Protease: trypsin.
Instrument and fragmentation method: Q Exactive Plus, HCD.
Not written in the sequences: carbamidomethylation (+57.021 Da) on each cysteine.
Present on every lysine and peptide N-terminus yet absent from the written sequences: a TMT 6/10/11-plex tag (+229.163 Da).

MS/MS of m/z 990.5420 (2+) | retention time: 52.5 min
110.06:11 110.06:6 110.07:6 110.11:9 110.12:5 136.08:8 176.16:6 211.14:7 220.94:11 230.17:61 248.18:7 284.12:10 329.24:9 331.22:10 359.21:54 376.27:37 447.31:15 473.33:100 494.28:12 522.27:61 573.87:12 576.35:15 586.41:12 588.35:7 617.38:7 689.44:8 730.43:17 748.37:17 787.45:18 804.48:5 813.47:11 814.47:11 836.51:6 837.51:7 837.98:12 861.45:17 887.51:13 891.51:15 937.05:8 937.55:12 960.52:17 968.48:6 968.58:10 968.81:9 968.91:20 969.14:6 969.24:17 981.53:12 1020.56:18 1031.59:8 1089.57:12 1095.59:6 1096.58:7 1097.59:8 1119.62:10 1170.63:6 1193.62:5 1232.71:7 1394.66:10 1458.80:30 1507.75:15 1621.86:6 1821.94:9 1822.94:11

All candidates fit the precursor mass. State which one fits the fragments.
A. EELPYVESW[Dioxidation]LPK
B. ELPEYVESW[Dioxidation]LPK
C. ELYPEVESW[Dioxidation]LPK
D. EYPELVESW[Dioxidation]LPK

Selected: D, EYPELVESW[Dioxidation]LPK. Ion types: b and y; matched: 14 for A, 14 for B, 14 for C and 18 for D.

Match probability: 90%
Labelled peaks:
m/z 136.08: imm(Y)
m/z 211.14: int(LP)
m/z 230.17: whole tag
m/z 331.22: a1+
m/z 359.21: b1+
m/z 376.27: y1+
m/z 473.33: y2+
m/z 494.28: a2+
m/z 522.27: b2+
m/z 586.41: y3+
m/z 748.37: b4+
m/z 787.45: y4-NH3+
m/z 804.48: y4+
m/z 861.45: b5+
m/z 891.51: y5+
m/z 960.52: b6+
m/z 981.53: precursor-H2O++
m/z 1020.56: y6+
m/z 1089.57: b7+
m/z 1119.62: y7+
m/z 1232.71: y8+
m/z 1394.66: b9+
m/z 1458.80: y10+
m/z 1507.75: b10+
m/z 1621.86: y11+